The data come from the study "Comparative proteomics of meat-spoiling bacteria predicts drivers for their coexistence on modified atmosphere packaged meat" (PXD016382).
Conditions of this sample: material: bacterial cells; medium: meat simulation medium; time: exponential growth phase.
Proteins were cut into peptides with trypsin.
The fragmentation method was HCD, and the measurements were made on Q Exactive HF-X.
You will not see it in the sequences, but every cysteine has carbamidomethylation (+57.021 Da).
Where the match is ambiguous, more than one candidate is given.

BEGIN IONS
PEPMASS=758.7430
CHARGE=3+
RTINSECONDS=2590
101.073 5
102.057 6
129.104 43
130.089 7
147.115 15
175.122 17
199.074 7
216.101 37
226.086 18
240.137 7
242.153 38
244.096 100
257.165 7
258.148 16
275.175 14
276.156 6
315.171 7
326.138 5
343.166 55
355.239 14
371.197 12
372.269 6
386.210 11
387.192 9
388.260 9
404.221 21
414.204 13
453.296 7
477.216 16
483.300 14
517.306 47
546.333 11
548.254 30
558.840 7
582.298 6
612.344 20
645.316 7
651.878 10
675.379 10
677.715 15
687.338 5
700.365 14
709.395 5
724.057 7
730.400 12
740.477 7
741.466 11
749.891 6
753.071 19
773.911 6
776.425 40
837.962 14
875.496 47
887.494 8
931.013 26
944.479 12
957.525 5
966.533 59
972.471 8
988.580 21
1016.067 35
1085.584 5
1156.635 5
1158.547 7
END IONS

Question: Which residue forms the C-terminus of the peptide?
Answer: Lysine, K.

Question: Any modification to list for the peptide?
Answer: No.

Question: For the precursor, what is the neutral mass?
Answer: Applying (m/z − 1.00728) × 3 yields 2273.207 Da.

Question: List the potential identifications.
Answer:
* NEVASVKEDGEKIVTESALQK - 99%

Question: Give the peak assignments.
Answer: 101.07 Q immonium, 102.06 E immonium, 129.10 y1-H2O, 130.09 y1-NH3, 147.12 y1, 216.10 a2, 226.09 b2-H2O, 242.15 int. LQ, 244.10 b2, 257.17 y2-H2O, 258.15 y2-NH3, 275.18 y2, 315.17 a3, 326.14 b3-NH3, 343.17 b3, 386.21 a4, 387.19 int. EVAS, 388.26 y3, 414.20 b4, 546.33 y5, 558.84 y10^2, 582.30 b6-H2O, 651.88 y12^2, 675.38 y6, 677.72 y19^3, 700.37 b13^2, 709.40 y13^2, 753.07 prec-NH3^3, 773.91 y14^2, 776.43 y7, 837.96 y15^2, 875.50 y8, 887.49 y16^2, 931.01 y17^2, 944.48 a9, 957.53 y18-H2O^2, 966.53 y18^2, 972.47 b9, 988.58 y9, 1016.07 y19^2, 1158.55 b11